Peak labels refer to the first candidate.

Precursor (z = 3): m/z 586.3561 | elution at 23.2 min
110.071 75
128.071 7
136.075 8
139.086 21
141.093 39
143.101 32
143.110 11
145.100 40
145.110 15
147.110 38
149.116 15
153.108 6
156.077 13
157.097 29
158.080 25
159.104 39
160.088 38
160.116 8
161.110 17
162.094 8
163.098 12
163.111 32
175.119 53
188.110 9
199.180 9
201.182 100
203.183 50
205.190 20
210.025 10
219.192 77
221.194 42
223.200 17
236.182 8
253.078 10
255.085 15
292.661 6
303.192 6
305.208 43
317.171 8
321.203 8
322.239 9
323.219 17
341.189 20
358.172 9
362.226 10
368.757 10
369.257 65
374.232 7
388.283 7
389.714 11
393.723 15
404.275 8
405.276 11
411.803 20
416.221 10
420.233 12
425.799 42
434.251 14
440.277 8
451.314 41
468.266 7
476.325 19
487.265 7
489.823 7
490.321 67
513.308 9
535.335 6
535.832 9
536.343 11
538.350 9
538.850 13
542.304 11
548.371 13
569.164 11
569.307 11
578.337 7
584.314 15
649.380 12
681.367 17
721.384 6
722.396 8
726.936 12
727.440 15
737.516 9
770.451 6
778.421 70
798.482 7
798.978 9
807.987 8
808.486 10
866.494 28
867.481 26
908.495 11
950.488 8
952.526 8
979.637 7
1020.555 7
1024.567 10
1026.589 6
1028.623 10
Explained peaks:
ion	m/z
y1	175.119
y4	487.265
y5	584.314
y5²⁺	292.661
y6	681.367
y6²⁺	341.189
y7	778.421
y7²⁺	389.714
y9	1020.555
b1	737.516
b1²⁺	369.257
b2²⁺	425.799
b3	979.637
b3²⁺	490.321
b4²⁺	538.850
Proposed sequence: (itraq8)-K(itraq8)LEPPPPSQR
How sure: 0.99
Other contenders: none close
Monoisotopic mass: 1756.0457 Da
Error: +0.5 ppm
Bonds covered: 7 of 9
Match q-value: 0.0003
From protein: Heat shock protein Hsp21.7 (C7M84_021114, A0A423SAE4)
Location: 75-84
Taxon: Penaeus vannamei
Precursor neutral mass: 1756.046 Da

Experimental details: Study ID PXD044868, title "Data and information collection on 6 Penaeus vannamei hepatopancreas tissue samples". Sample species: Penaeus vannamei. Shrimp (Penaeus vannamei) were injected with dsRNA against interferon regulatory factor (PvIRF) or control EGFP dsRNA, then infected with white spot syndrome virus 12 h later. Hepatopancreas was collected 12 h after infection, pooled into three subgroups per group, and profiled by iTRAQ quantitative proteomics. Conditions of this sample: material: hepatopancreas; treatment: white spot syndrome virus infection; time: 12 h post infection. Cleavage enzyme: trypsin. Note that the instrument was Q Exactive HF.